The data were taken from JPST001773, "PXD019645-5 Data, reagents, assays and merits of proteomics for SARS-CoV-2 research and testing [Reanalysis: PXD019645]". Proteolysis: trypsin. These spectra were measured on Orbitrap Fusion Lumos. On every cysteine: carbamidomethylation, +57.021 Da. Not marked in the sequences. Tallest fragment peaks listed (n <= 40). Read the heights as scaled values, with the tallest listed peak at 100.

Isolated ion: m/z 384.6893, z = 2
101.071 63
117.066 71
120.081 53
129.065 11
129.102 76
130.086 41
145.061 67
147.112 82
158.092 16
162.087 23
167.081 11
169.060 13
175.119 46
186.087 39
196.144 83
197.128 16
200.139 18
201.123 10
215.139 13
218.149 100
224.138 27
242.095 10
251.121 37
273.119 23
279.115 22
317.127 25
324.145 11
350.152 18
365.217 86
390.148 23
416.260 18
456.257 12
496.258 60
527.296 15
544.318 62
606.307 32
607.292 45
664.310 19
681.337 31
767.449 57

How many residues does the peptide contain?
Length: 7 residues.

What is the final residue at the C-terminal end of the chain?
It is lysine (K).

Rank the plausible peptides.
SGQMFAK, 99%

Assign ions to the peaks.
147.112 y1 +K | 218.149 y2 +A | 365.217 y3 +F | 496.258 y4 +M | 681.337 y6 +GQ | 145.061 b2 +SG | 273.119 b3 +Q | 129.102 y1-H2O | 130.086 y1-NH3 | 200.139 y2-H2O | 201.123 y2-NH3 | 607.292 y5-NH3 | 664.310 y6-NH3 | 117.066 a2 | 158.092 internal-GQ-CO | 186.087 internal-GQ | 251.121 internal-MF-CO | 279.115 internal-MF | 317.127 internal-GQM | 350.152 internal-MFA | 101.071 immonium Q | 120.081 immonium F

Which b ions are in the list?
b2 and b3.